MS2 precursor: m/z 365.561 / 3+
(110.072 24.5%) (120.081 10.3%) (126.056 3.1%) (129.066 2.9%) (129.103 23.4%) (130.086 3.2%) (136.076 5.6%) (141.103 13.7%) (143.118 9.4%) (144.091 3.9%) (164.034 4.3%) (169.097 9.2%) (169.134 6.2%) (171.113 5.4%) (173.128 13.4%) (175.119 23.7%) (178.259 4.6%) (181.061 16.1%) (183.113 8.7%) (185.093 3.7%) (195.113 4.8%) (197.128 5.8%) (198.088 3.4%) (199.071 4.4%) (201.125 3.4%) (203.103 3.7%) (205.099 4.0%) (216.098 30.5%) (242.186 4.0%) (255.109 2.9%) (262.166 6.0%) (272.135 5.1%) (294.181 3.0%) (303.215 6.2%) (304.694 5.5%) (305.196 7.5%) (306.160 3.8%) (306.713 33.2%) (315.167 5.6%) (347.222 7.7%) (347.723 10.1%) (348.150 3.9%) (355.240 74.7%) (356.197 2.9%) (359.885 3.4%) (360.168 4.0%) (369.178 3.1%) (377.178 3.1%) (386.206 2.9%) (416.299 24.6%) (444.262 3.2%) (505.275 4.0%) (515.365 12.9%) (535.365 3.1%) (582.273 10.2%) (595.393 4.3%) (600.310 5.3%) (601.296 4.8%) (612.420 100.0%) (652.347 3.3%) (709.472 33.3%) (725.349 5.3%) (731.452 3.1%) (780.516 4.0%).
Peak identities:
internal AP-CO 141.103
internal VA-CO 143.118
internal AP 169.097
internal PV-CO 169.134
internal VA 171.113
y1 175.119
internal PP 195.113
internal PV 197.128
b2-H2O 198.088
b2-NH3 199.071
b2 216.098
internal LK 242.186
internal PPV 294.181
y2 303.215
y5++ 306.713
b3 315.167
y6++ 355.240
parent-NH3+++ 359.885
b4-NH3 369.178
b4 386.206
y3 416.299
y4 515.365
internal PPVLK 535.365
y5-NH3 595.393
y5 612.420
y6 709.472
y7 780.516
Peptide: SQVAPPVLKR
Certainty: 99%
Lower-ranked matches: none in contention
Modified residues: none | Molecular formula: C49H87N15O13 | Protein match: ER membrane protein complex subunit 1 (EMC1, Q8N766) | Protein's organism: Homo sapiens | Order taken from the database: S1-Q2

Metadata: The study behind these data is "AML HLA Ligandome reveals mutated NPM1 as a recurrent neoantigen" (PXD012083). This sample is of Homo sapiens origin. Sample details: clinical group: acute myeloid leukemia; extract: HLA-bound peptides (immunoprecipitation). Undigested sample; no protease applied. Peptide fragmentation: HCD.